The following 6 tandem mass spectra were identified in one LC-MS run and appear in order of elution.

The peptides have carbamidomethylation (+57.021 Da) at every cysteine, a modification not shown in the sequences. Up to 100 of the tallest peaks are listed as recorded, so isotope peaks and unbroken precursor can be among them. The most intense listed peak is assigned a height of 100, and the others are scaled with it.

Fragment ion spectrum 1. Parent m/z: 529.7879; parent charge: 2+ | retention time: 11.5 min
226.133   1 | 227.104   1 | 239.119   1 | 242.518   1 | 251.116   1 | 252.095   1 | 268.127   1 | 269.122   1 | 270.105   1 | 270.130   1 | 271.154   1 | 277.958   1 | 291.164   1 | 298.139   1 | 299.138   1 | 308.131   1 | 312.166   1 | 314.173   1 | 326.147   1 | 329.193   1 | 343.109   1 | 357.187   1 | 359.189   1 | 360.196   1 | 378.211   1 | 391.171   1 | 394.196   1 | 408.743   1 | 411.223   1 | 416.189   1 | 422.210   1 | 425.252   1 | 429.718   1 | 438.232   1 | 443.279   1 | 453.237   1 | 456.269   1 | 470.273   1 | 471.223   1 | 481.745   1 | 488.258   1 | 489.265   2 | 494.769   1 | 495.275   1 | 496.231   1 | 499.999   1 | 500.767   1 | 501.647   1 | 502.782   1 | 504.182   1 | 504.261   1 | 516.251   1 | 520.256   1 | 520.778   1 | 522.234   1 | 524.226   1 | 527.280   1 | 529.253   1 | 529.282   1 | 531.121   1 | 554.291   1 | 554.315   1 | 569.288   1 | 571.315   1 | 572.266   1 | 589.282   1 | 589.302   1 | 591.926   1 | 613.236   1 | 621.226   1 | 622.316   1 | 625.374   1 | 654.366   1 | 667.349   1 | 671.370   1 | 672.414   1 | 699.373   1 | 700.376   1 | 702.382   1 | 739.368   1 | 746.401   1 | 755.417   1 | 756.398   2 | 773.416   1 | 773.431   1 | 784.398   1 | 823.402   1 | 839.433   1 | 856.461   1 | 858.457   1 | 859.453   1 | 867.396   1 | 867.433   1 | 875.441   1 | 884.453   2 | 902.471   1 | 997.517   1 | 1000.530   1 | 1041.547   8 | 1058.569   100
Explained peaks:
360.196	y3 +GQR
488.258	y4 +Q
589.302	y5 +T
702.382	y6 +L
773.431	y7 +A
902.471	y8 +E
357.187	b3 +REA
470.273	b4 +L
571.315	b5 +T
699.373	b6 +Q
756.398	b7 +G
884.453	b8 +Q
471.223	y4-17
572.266	y5-17
755.417	y7-18
378.211	y7-18(2+)
269.122	b2-17
453.237	b4-17
554.291	b5-17
739.368	b7-17
867.433	b8-17
329.193	a3
856.461	a8
520.778	parent-18(2+)
1058.569	parent
Plausible peptides:
1. REALTQGQR | 90%
Calculated mass: 1057.5629 Da
Bonds covered: 8 of 8
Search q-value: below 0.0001
From protein: TonB-dependent receptor (CCNA_02910, A0A0H3CBS1)
Protein's organism: Caulobacter vibrioides

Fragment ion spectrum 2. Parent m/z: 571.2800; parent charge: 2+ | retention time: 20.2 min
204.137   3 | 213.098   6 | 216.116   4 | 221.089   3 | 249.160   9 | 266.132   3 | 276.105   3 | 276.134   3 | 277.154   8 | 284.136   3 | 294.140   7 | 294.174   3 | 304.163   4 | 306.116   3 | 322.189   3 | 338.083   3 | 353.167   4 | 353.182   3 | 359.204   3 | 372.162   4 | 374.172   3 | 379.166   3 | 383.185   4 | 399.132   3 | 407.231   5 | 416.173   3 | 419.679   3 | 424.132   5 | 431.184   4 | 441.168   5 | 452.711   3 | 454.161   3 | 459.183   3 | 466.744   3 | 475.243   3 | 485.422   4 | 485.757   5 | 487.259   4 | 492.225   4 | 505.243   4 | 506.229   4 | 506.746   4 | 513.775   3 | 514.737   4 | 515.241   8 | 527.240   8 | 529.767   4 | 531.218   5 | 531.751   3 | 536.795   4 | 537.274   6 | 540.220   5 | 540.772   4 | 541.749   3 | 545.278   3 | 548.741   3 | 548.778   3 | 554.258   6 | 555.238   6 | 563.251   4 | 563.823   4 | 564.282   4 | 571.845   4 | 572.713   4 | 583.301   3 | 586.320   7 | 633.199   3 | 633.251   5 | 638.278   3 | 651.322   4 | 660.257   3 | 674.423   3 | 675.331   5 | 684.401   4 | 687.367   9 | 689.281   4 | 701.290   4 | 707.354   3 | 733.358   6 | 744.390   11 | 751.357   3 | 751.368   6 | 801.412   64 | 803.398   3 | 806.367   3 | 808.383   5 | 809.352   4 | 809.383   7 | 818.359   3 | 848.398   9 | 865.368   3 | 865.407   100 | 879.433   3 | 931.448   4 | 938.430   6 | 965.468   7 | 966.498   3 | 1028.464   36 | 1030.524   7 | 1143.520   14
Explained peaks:
407.231	y3 +IM(ox)K
751.368	y6 +TNE
808.383	y7 +G
865.407	y8 +G
1028.464	y9 +Y
514.737	y9(2+)
277.154	b2 +IY
276.134	y2-18
586.320	y5-64
687.367	y6-64
733.358	y6-18
744.390	y7-64
801.412	y8-64
506.229	y9-17(2+)
931.448	b9-64
249.160	a2
Plausible peptides:
1. IYGGTNEIM(ox)K | 99%
Calculated mass: 1140.5485 Da
Bonds covered: 5 of 9
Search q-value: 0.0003
From protein: Acyl-[acyl-carrier-protein] dehydrogenase MbtN (CCNA_00077, A0A0H3C2N9)
Protein's organism: Caulobacter vibrioides

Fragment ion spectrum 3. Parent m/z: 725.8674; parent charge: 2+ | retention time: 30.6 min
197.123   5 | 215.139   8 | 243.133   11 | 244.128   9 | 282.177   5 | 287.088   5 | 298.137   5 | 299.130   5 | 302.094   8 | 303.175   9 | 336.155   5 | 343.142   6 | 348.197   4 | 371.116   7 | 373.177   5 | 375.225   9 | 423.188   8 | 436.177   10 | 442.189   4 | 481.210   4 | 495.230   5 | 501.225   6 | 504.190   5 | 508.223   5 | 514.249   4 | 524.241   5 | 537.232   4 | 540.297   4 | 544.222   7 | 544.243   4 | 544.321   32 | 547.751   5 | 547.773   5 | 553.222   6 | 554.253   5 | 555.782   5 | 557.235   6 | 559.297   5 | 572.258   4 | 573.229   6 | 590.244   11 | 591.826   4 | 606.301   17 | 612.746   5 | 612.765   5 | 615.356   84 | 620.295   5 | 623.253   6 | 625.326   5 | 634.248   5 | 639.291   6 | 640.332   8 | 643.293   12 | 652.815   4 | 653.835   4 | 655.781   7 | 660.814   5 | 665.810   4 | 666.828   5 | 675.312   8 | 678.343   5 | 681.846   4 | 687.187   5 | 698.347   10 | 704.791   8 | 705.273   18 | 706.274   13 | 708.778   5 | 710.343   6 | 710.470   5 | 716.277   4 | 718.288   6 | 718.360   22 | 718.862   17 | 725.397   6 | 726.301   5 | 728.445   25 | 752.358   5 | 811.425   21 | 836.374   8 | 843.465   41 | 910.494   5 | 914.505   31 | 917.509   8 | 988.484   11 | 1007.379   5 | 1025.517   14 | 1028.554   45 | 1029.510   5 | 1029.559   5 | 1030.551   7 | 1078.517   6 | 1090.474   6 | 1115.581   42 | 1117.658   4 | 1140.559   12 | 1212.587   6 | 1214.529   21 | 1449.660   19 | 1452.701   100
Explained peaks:
303.175	y2 +QR
544.321	y5 +GLA
615.356	y6 +A
728.445	y7 +I
843.465	y8 +D
914.505	y9 +A
1028.554	y10 +N
1115.581	y11 +S
336.155	b3 +TAY
423.188	b4 +S
537.232	b5 +N
836.374	b8 +ADI
666.828	y13-17(2+)
705.273	b7-18
706.274	b7-18 isotope
1029.559	y10 isotope
Plausible peptides:
1. TAYSNADIAGLAQR | 99%
Calculated mass: 1449.7212 Da
Bonds covered: 8 of 13
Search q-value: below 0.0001
From protein: Uncharacterized protein (CCNA_03005, A0A0H3CC33)
Protein's organism: Caulobacter vibrioides

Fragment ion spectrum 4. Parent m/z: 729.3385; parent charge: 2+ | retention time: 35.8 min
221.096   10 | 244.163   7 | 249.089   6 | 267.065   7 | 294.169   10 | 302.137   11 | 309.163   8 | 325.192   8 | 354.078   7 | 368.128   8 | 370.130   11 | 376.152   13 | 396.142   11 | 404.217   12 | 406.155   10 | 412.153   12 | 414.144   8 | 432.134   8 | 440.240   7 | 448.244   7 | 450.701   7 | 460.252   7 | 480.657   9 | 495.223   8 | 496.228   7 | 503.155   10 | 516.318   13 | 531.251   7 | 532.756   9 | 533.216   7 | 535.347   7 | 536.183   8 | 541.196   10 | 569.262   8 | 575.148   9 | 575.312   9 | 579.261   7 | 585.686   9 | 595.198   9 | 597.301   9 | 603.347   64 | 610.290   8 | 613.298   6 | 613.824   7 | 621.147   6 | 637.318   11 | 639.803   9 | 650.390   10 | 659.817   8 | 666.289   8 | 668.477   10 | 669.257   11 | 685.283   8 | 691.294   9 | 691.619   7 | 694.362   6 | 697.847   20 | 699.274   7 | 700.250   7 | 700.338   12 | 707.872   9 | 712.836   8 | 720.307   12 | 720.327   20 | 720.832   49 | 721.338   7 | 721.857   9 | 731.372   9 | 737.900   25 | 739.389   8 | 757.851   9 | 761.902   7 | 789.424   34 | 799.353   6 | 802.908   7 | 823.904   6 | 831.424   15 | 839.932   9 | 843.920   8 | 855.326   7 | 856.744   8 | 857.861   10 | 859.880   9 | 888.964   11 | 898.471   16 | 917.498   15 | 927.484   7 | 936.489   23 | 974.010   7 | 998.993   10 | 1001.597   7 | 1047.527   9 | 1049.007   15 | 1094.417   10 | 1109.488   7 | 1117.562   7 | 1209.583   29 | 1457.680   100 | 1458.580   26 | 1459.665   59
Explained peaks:
516.318	y4
603.347	y5 +S
789.424	y6 +W
917.498	y7 +Q
1209.583	y9 +YE
249.089	b2 +M(ox)T
412.153	b3 +Y
541.196	b4 +E
669.257	b5 +Q
855.326	b6 +W
221.096	a2
720.327	parent-18(2+)
720.832	parent-17(2+)
1457.680	parent
721.338	parent-17(2+) isotope
Plausible peptides:
1. M(ox)TYEQWSEVIR | 99%
Calculated mass: 1456.6657 Da
Bonds covered: 6 of 10
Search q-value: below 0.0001
From protein: Acetoacetyl-CoA reductase (CCNA_00545, A0A0H3C629)
Protein's organism: Caulobacter vibrioides

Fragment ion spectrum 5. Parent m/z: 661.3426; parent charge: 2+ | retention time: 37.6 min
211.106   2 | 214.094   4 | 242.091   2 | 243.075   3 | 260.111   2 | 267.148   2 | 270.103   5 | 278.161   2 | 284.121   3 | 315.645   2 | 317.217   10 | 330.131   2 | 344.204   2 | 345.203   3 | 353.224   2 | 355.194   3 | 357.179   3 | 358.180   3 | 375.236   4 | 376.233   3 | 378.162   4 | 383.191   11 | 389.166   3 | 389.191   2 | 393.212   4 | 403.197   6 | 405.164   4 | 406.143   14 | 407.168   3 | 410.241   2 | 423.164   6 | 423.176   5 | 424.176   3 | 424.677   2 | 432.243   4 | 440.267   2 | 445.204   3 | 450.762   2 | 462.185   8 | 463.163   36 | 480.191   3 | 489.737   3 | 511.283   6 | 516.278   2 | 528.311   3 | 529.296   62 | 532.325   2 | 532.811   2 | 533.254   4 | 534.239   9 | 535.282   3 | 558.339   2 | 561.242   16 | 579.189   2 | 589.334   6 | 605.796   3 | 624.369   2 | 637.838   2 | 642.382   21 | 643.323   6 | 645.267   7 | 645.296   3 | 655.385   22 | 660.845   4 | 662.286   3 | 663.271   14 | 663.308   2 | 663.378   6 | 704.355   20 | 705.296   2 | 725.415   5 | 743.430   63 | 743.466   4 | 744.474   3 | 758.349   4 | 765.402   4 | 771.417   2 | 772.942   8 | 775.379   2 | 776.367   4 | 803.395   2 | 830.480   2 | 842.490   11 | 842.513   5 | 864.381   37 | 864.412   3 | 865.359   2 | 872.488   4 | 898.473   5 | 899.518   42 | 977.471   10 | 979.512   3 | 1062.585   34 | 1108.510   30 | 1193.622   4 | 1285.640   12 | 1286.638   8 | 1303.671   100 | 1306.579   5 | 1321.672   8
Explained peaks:
317.217	y3 +GLK
432.243	y4 +D
529.296	y5 +P
642.382	y6 +L
743.430	y7 +T
842.490	y8 +V
899.518	y9 +G
1062.585	y10 +Y
1193.622	y11 +M
260.111	b2 +QM
423.164	b3 +Y
480.191	b4 +G
511.283	y5-18
624.369	y6-18
725.415	y7-18
242.091	b2-18
243.075	b2-17
405.164	b3-18
406.143	b3-17
462.185	b4-18
463.163	b4-17
561.242	b5-18
663.271	b6-17
775.379	b7-18
776.367	b7-17
1321.672	parent
383.191	int(LPDG)
Plausible peptides:
1. QMYGVTLPDGLK | 99%
Calculated mass: 1320.6748 Da
Bonds covered: 9 of 11
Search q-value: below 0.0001
From protein: Putative phosphoribosylaminoimidazole-succinocarboxamide synthase 2 (purC2, Q9A3G2)
Protein's organism: Caulobacter vibrioides

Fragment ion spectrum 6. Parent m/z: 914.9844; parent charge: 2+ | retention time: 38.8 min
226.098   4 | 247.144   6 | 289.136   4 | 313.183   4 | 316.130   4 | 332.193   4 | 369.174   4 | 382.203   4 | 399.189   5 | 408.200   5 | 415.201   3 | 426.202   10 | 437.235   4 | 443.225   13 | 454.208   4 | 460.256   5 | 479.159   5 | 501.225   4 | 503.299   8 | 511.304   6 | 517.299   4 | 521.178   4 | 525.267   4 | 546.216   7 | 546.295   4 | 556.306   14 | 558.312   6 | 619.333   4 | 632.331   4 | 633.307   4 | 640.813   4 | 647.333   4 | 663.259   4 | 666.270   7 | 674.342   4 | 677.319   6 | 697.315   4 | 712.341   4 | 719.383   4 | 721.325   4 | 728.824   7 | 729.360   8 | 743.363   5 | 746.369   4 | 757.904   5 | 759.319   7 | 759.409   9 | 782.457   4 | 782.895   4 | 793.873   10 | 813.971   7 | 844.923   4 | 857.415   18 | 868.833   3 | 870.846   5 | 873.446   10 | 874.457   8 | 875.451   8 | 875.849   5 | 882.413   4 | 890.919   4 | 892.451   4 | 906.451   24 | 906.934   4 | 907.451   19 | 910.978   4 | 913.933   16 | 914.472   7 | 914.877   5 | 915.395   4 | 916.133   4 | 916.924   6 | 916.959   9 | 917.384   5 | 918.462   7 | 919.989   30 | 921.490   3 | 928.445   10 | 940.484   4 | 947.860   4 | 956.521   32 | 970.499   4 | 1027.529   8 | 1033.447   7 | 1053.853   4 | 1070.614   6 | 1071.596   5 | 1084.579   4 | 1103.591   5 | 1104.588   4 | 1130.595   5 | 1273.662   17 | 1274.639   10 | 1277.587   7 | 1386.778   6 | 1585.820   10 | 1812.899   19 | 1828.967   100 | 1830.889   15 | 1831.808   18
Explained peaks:
503.299	y5
746.369	y7 +EN
956.521	y9 +PI
1273.662	y12 +GM(ox)I
757.904	y14(2+) +QL
1585.820	y15 +A
443.225	b5
556.306	b6 +L
873.446	b9 +GM(ox)I
970.499	b10 +P
729.360	y7-17
426.202	b5-17
906.451	parent-17(2+)
874.457	b9 isotope
Plausible peptides:
1. SGVAQLGM(ox)IPIENSIAGR | 90%
Calculated mass: 1827.9513 Da
Bonds covered: 8 of 17
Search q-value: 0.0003
From protein: prephenate dehydratase (CCNA_03028, A0A0H3CAK0)
Protein's organism: Caulobacter vibrioides

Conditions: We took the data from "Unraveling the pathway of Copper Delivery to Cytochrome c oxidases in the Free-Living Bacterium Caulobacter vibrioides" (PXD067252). The sample material stems from Caulobacter vibrioides NA1000. Conditions of this sample: strain: NA1000; material: whole cells. The proteins had been digested by trypsin. Measured on timsTOF Pro.